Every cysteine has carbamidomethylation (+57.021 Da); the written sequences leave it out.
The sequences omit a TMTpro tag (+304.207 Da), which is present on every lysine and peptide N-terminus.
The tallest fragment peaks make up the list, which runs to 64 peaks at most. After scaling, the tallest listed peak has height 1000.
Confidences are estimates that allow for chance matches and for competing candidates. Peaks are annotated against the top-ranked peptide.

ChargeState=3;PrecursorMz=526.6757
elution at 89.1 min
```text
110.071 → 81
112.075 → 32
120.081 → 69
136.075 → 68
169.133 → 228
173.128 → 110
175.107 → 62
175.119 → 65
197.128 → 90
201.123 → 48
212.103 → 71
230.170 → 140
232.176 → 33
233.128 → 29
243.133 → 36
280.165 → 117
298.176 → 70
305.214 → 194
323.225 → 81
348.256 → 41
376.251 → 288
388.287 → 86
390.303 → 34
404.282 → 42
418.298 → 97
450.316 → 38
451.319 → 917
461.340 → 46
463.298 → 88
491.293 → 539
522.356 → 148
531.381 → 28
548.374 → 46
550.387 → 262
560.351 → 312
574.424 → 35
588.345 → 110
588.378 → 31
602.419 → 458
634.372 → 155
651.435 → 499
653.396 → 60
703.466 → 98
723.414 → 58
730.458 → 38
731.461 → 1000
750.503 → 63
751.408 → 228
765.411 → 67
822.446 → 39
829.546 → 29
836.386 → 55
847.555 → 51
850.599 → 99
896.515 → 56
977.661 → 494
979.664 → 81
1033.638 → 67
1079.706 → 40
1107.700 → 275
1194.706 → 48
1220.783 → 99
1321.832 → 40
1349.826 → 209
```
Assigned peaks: y1 +K at 451.32 | y2 +V at 550.39 | y3 +T at 651.44 | y4 +V at 750.50 | y5 +P at 847.56 | b1 +A at 376.25 | b3 +IL at 602.42 | b4 +E at 731.46 | y5-H2O at 829.55 | a1 at 348.26 | a2 at 461.34 | a3 at 574.42 | a4 at 703.47 | int PV-CO at 169.13 | int VT-CO at 173.13 | int PV at 197.13 | int VT at 201.12 | int LE at 243.13 | int PVT-H2O at 280.17 | int PVT at 298.18 | intact tag at 305.21
Proposed peptides:
* AILEPVTVK (near certain, 99%)
PTMs: only the fixed ones; Formula: C61[13C]14H130N12[15N]4O19; Calculated monoisotopic mass: 1577.0049 Da; Precursor mass error: +0.2 ppm; Cleavages seen: 7 of 8; Protein match: Proto-oncogene c-Rel (Rel, P15307); Precursor neutral mass: 1577.005 Da; Residues whose order the peaks leave open: none

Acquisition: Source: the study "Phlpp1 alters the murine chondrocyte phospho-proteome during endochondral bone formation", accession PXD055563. The origin of the sample is Mus musculus. The sample: material: chondrocytes; extract: total protein (unenriched); fraction: 01. Peptides were produced with trypsin as the protease. Acquisition was done on Orbitrap Fusion Lumos.